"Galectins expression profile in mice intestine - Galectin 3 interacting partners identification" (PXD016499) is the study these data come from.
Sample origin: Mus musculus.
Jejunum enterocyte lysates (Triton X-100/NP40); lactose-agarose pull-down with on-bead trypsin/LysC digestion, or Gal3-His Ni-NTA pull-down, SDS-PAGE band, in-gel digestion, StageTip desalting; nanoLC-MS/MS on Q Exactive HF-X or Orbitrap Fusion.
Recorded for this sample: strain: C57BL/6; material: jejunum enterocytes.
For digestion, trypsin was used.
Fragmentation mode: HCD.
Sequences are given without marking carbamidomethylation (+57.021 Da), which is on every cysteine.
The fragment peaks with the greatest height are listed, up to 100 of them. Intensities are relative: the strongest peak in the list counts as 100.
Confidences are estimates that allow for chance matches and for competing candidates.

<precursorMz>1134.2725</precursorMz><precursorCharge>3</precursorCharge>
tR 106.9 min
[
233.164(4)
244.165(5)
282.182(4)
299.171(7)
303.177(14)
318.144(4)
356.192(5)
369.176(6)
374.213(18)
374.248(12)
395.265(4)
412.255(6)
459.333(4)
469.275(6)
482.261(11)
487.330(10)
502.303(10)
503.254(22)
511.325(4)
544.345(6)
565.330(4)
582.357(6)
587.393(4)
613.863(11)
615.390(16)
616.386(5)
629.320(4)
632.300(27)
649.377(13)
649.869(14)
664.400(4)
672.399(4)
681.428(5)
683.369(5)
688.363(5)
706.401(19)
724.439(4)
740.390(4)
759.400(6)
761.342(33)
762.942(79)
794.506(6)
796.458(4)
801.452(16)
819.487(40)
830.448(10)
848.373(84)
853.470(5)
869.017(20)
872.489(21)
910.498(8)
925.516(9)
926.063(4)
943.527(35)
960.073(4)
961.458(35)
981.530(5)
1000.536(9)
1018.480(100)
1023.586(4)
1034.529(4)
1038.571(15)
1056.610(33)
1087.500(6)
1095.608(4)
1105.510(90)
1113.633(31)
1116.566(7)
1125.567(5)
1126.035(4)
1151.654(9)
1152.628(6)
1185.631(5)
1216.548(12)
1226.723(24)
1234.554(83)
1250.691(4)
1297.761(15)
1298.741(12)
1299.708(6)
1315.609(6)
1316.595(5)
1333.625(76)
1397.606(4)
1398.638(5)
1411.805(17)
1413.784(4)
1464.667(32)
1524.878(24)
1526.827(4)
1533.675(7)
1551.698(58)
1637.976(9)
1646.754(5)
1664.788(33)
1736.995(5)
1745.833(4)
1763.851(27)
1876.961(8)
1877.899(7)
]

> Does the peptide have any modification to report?
Nope.

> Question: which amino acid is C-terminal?
Arginine, R.

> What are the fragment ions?
303.177 is y2, 374.213 is y3, 503.254 is y4, 632.300 is y5, 761.342 is y6, 848.373 is y7, 961.458 is y8, 1018.480 is y9, 1105.510 is y10, 1234.554 is y11, 1333.625 is y12, 1464.667 is y13, 1551.698 is y14, 1664.788 is y15, 1763.851 is y16, 1876.961 is y17, 374.248 is b3, 487.330 is b4, 544.345 is b5, 615.390 is b6, 672.399 is b7, 801.452 is b8, 872.489 is b9, 943.527 is b10, 1056.610 is b11, 1113.633 is b12, 1226.723 is b13, 1297.761 is b14, 1411.805 is b15, 1524.878 is b16, 1637.976 is b17, 1087.500 is y10-H2O, 1216.548 is y11-H2O, 1315.609 is y12-H2O, 1316.595 is y12-NH3, 1533.675 is y14-H2O, 1646.754 is y15-H2O, 1745.833 is y16-H2O, 925.516 is b10-H2O, 1095.608 is b12-H2O, 459.333 is a4, 587.393 is a6, 299.171 is internal IAN, 356.192 is internal GIAN, 412.255 is internal IANL

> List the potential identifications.
#1 ILFLGAGEAALGIANLIVLSMVESGLSEEEAQR | confident

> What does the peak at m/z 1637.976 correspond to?
m/z 1637.976 corresponds to b17, i.e. the first 17 residues (ILFLGAGEAALGIANLI), charge 1+.

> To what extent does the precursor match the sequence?
The error is -0.1 ppm relative to the theoretical m/z of 1134.2726.